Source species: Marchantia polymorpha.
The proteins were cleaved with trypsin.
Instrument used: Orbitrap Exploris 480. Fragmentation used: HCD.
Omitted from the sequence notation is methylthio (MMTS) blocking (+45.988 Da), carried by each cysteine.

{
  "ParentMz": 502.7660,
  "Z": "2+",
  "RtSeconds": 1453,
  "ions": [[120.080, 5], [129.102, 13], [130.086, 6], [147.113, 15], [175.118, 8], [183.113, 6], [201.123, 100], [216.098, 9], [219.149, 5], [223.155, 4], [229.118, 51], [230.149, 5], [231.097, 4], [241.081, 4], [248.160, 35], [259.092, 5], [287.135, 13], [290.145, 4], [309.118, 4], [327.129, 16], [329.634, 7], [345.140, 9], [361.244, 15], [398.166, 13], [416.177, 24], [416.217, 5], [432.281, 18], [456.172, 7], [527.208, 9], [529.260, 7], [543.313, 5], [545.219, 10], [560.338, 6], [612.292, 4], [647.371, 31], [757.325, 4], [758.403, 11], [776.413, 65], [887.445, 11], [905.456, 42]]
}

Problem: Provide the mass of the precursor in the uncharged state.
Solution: The expression (m/z − 1.00728) × 2 evaluates to 1003.517 Da.

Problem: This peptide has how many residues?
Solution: 9 residues.

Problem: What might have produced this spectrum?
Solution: VEESQAITK, probability 99%

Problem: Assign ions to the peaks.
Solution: a2 at 201.123, y7 at 776.413, b2 at 229.118, y8 at 905.456, y2 at 248.160, y6 at 647.371, internal ESQA at 416.177, y4 at 432.281, internal ESQ-18 at 327.129, y1 at 147.113, y3 at 361.244, internal SQA at 287.135, y1-18 at 129.102, y8-18 at 887.445, y7-18 at 758.403, internal ESQ at 345.140, internal SQ at 216.098, y1-17 at 130.086, y5 at 560.338, y2-18 at 230.149, internal EE at 259.092, y5-17 at 543.313, internal EE-18 at 241.081, internal EE-28 at 231.097

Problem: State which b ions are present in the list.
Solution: b2.